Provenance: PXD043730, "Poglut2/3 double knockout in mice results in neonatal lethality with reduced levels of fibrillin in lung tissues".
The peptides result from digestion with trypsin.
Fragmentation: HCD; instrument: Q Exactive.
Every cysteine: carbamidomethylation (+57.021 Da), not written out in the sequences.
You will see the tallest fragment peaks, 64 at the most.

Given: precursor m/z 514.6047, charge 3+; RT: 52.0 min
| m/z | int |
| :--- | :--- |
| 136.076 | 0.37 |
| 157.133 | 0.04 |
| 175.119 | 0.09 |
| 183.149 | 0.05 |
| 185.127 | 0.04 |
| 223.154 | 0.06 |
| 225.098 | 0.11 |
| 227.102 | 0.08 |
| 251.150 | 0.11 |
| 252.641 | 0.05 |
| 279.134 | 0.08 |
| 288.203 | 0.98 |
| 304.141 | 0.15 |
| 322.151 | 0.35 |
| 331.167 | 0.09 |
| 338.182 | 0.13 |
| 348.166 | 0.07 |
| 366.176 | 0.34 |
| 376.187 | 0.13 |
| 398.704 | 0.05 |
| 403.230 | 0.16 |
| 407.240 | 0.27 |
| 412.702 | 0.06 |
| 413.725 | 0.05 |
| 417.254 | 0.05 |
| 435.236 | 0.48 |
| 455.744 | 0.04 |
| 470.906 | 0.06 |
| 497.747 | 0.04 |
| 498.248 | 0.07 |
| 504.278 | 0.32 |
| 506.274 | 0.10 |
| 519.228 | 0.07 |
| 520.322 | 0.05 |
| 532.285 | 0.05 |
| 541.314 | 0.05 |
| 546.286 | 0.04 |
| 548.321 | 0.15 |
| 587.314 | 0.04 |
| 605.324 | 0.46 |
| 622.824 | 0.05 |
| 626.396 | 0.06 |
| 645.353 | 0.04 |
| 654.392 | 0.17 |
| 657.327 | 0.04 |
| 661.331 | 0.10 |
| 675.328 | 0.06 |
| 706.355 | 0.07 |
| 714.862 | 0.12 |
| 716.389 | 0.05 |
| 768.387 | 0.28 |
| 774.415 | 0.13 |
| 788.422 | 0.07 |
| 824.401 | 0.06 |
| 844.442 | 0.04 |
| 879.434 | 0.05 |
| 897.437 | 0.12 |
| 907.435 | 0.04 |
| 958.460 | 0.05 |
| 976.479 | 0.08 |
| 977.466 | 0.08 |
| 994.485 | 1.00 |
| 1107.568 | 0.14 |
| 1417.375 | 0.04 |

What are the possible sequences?
  IPSHLPEYTTDLR, 99%

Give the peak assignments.
994.485 is y8 | 288.203 is y2 | 435.236 is b4 | 605.324 is y5 | 136.076 is immonium Y | 322.151 is int(PSH) | 504.278 is y4 | 768.387 is y6 | 407.240 is a4 | 403.230 is y3 | 548.321 is b5 | 304.141 is int(PSH-H2O) | 1107.568 is y9 | 376.187 is y6-NH3++ | 774.415 is b7 | 338.182 is int(SHL) | 714.862 is y12++ | 897.437 is y7 | 251.150 is int(HL) | 225.098 is int(SH) | 661.331 is int(PSHLPE) | 175.119 is y1 | 227.102 is int(PE) | 977.466 is y8-NH3 | 976.479 is y8-H2O | 706.355 is y12-NH3++ | 223.154 is int(HL-CO) | 183.149 is a2 | 252.641 is y4++ | 532.285 is int(PSHLP) | 520.322 is a5 | 879.434 is y7-H2O | 622.824 is y10++ | 497.747 is y8++ | 657.327 is y11-H2O++ | 587.314 is y5-H2O

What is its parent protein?
Slit homolog 3 protein (Slit3, Q9WVB4), residues 526 to 538.

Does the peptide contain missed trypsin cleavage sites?
No missed sites.

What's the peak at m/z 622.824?
m/z: 622.824 | Ion: y10++ | Description: the last 10 residues (HLPEYTTDLR), charge 2+